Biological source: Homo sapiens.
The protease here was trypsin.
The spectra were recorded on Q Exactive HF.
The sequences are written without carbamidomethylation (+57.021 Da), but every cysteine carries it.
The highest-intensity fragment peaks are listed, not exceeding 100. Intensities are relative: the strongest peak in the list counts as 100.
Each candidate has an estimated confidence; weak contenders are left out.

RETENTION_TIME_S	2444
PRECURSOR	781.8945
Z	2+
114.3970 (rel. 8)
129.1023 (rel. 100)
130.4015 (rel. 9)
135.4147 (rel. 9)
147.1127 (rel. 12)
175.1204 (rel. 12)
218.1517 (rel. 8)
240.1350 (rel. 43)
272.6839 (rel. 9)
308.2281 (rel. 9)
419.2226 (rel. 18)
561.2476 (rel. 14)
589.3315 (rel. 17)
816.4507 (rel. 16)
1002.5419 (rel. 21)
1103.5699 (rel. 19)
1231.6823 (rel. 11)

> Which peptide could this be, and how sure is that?
1. SDEKTWNLGLSNAK [firm, 99%]

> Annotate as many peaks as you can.
y1-H2O = 129.1023; y9 = 1002.5419; y10 = 1103.5699; y4 = 419.2226; y6 = 589.3315; y8 = 816.4507; b5 = 561.2476; y1 = 147.1127; y11 = 1231.6823; y2 = 218.1517

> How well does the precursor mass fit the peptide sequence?
Theoretical m/z 781.8941; mass error +0.5 ppm.

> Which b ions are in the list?
b5.

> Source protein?
Cation-independent mannose-6-phosphate receptor (IGF2R, P11717), residues 684 to 697.

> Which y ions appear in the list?
y1, y2, y4, y6, y8, y9, y10 and y11.